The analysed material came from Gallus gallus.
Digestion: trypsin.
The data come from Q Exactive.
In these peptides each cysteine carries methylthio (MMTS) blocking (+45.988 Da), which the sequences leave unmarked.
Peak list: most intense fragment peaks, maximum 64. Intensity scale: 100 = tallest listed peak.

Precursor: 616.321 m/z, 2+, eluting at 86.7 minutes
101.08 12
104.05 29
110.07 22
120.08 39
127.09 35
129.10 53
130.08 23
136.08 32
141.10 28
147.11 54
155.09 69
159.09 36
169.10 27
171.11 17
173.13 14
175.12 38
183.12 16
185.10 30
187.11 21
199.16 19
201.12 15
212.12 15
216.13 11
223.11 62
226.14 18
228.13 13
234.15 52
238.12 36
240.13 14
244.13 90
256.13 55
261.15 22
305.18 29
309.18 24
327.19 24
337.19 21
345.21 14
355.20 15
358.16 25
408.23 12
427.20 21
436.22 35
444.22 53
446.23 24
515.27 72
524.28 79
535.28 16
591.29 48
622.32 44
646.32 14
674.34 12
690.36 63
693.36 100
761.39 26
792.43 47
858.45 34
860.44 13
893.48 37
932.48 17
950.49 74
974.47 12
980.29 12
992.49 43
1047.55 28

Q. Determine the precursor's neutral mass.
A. Take the m/z, subtract 1.00728, multiply what remains by 2, and you get 1230.627 Da.

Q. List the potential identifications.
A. (ac)-AAPGTVASVMASK
Confidence in the match: 0.99

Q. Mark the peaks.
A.
234.15	y2 +SK
305.18	y3 +A
436.22	y4 +M
622.32	y6 +SV
693.36	y7 +A
792.43	y8 +V
893.48	y9 +T
1047.55	y11 +PG
524.28	y11(2+)
932.48	y10-18
515.27	y11-18(2+)
238.12	int. PGT-18
256.13	int. PGT
355.20	int. PGTV
104.05	immonium M

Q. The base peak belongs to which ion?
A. The ion observed at m/z 693.36 is y7. It represents the last 7 residues (ASVMASK), charge 1+.

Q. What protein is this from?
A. Phosphatidylinositol 5-phosphate 4-kinase type-2 alpha (PIP4K2A, Q5F356), residues 2 to 14.

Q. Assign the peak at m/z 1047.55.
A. m/z 1047.55: y11, the last 11 residues (PGTVASVMASK), charge 1+.

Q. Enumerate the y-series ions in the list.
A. y2, y3, y4, y6, y7, y8, y9 and y11.